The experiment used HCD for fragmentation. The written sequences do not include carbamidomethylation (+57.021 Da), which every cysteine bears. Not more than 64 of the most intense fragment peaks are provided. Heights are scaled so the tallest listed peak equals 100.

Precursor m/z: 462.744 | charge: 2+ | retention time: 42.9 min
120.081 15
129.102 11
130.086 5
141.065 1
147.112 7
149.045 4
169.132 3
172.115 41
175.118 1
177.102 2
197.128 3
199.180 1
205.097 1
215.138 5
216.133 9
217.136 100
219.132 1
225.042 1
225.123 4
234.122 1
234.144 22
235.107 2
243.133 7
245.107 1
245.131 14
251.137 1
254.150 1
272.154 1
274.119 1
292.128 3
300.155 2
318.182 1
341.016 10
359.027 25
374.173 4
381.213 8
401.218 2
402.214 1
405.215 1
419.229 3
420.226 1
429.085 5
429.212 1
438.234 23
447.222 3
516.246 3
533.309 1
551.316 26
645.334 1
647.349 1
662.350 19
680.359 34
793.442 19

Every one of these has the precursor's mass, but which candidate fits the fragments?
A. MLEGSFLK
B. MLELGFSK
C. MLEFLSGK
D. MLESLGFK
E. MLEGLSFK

Candidate B, MLELGFSK.

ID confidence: 99%
Identified fragments: immonium F at 120.08, y1-H2O at 129.10, y1-NH3 at 130.09, y1 at 147.11, int(GF-CO) at 177.10, int(GF) at 205.10, int(LE-CO) at 215.14, y2-H2O at 216.13, a2 at 217.14, int(LE-H2O) at 225.12, y2 at 234.14, int(FS) at 235.11, int(LE) at 243.13, b2 at 245.13, int(GFS-H2O) at 274.12, int(GFS) at 292.13, int(ELG) at 300.16, int(LGF) at 318.18, b3 at 374.17, y3 at 381.21, int(LGFS) at 405.22, y4-H2O at 420.23, y4 at 438.23, int(ELGF) at 447.22, y5-H2O at 533.31, y5 at 551.32, y6-H2O at 662.35, y6 at 680.36, y7 at 793.44